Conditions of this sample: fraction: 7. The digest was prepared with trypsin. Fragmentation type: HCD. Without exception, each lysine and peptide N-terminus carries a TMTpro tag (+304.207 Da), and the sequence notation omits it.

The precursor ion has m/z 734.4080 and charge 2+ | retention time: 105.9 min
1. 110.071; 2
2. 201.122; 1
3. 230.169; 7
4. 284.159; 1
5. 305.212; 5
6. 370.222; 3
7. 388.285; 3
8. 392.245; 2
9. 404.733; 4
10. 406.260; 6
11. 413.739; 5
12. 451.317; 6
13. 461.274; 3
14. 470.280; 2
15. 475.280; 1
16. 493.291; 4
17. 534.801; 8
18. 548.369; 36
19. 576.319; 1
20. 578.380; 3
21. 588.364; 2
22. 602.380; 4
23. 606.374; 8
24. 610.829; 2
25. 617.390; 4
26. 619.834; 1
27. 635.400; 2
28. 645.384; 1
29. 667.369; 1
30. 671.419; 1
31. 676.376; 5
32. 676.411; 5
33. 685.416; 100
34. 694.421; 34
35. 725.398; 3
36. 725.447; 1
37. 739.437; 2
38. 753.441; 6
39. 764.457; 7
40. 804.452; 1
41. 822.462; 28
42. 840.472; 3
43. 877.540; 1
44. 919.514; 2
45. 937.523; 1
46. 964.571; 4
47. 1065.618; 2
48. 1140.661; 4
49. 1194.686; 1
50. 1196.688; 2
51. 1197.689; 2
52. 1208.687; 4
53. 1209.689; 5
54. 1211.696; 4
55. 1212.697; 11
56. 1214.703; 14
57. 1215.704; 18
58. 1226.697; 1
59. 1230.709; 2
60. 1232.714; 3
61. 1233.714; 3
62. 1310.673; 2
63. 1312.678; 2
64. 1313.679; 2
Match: TSLFS[+79.9663]PK (near certain)
Mods: phosphorylation on S5 | Elemental formula: C52[13C]14H109N10[15N]4O20P | Monoisotopic mass: 1466.8031 Da | Mass error: -1.1 ppm | Observed mass: 1466.801 Da | Stretches of unproven order: none
Annotated peaks: 685.416 -> p-H3PO4++, 548.369 -> y2, 822.462 -> b5-H3PO4, 606.374 -> b3, 764.457 -> y4-H3PO4, 406.260 -> b1, 451.317 -> y1, 753.441 -> b4, 305.212 -> whole tag, 617.390 -> y3-H3PO4, 493.291 -> b2, 964.571 -> y6-H3PO4, 725.398 -> p-H2O++, 578.380 -> a3, 588.364 -> b3-H2O, 919.514 -> b6-H3PO4, 725.447 -> a4, 877.540 -> y5-H3PO4, 475.280 -> b2-H2O, 201.122 -> int SL